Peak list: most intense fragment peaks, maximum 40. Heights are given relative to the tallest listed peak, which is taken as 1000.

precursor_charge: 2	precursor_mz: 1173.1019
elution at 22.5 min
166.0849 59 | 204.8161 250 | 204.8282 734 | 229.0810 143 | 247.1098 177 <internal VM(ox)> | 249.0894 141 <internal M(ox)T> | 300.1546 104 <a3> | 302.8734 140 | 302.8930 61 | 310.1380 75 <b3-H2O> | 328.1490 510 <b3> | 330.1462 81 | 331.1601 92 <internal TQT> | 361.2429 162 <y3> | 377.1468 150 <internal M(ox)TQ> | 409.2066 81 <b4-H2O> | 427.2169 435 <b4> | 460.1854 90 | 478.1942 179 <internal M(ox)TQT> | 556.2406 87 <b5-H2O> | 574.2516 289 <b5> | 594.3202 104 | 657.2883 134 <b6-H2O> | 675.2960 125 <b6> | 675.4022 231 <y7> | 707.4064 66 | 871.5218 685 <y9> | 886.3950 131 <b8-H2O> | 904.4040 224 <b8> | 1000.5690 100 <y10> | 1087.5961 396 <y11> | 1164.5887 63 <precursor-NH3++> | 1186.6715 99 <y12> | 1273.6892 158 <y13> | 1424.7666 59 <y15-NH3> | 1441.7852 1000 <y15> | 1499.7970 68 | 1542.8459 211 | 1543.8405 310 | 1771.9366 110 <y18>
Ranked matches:
  (fo)-ADIVM(ox)TQTPASVSEPVGGTVTIK, probability 85%
  none of these, probability 15%
Modified residues: formylation on the N-terminus and oxidation on M5; Calculated monoisotopic mass: 2344.1832 Da; Precursor error: +2.6 ppm; Share of listed intensity explained: 72%; Bond coverage: 12 of 22; Order taken from the database: A1-I3, Q7-T8, P9-A10, P15-V16, G17-V20, T21-K23

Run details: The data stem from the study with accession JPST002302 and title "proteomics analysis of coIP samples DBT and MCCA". Sample organism: Mus musculus. Experimental condition: genotype: wild type; treatment: anti-DBT antibody pull-down. The enzyme used for digestion was trypsin. The fragmentation method was HCD, and the measurements were made on Q Exactive.